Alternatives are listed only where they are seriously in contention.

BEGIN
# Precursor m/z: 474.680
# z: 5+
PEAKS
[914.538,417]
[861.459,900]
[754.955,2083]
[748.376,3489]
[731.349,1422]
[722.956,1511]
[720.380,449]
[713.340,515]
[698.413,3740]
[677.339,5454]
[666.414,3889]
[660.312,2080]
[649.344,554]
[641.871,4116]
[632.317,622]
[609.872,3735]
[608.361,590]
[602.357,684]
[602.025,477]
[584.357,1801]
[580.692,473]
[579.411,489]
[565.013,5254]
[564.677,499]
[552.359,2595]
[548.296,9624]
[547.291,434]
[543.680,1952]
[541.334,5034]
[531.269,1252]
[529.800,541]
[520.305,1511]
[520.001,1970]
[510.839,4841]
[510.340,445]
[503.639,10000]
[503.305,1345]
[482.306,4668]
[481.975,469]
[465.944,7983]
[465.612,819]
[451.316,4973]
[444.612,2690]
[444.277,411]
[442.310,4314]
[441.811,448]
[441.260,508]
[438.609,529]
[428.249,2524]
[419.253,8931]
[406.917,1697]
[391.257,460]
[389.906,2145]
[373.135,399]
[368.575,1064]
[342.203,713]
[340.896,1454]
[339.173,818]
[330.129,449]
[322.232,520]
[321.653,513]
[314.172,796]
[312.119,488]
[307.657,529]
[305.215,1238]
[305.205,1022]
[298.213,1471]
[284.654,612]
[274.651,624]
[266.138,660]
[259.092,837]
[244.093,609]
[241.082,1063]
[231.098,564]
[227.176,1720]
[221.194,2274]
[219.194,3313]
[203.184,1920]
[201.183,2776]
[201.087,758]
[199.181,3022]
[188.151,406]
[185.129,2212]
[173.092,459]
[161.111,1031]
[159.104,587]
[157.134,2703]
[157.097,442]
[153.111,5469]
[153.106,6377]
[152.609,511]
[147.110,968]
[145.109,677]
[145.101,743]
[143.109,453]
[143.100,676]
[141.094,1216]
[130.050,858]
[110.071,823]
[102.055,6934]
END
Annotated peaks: 451.316 -> y1+ +K(itraq8); 442.310 -> y2++ +K(itraq8); 510.839 -> y3++ +H; 340.896 -> y3+++; 584.357 -> y4++ +M(ox); 389.906 -> y4+++; 641.871 -> y5++ +D; 428.249 -> y5+++; 698.413 -> y6++ +L; 465.944 -> y6+++; 754.955 -> y7++ +L; 503.639 -> y7+++; 541.334 -> y8+++ +L; 565.013 -> y9+++ +A; 419.253 -> b1+ +(itraq8)-N; 548.296 -> b2+ +E; 677.339 -> b3+ +E; 748.376 -> b4+ +A; 861.459 -> b5+ +L; 552.359 -> y4-CH4SO++; 609.872 -> y5-CH4SO++; 666.414 -> y6-CH4SO++; 722.956 -> y7-CH4SO++; 531.269 -> b2-NH3+; 660.312 -> b3-NH3+; 731.349 -> b4-NH3+; 391.257 -> a1+; 520.305 -> a2+; 649.344 -> a3+; 720.380 -> a4+; 157.134 -> internal-AL-CO; 173.092 -> internal-EA-CO; 185.129 -> internal-AL; 199.181 -> internal-LL-CO; 201.087 -> internal-EA; 227.176 -> internal-LL; 231.098 -> internal-EE-CO; 241.082 -> internal-EE-H2O; 259.092 -> internal-EE; 298.213 -> internal-ALL; 312.119 -> internal-EEA-H2O; 314.172 -> internal-EAL; 330.129 -> internal-EEA; 342.203 -> internal-LLD; 102.055 -> imm(E); 110.071 -> imm(H); 305.215 -> intact tag
Potential peptides:
1. (itraq8)-NEEALLLDM(ox)HK(itraq8)K(itraq8), probability 99%
Modifications: an iTRAQ 8-plex tag on the N-terminus, oxidation on M9, an iTRAQ 8-plex tag on K11 and an iTRAQ 8-plex tag on K12 | Molecular formula: C83[13C]21H177N26[15N]3O30S | Matched intensity: 69% | Order not shown by the fragments: none

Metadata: The sample originates from Phaeodactylum tricornutum. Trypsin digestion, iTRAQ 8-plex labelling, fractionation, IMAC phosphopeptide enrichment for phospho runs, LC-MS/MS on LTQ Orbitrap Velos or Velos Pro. Tandem mass spectra were obtained on LTQ Orbitrap Velos.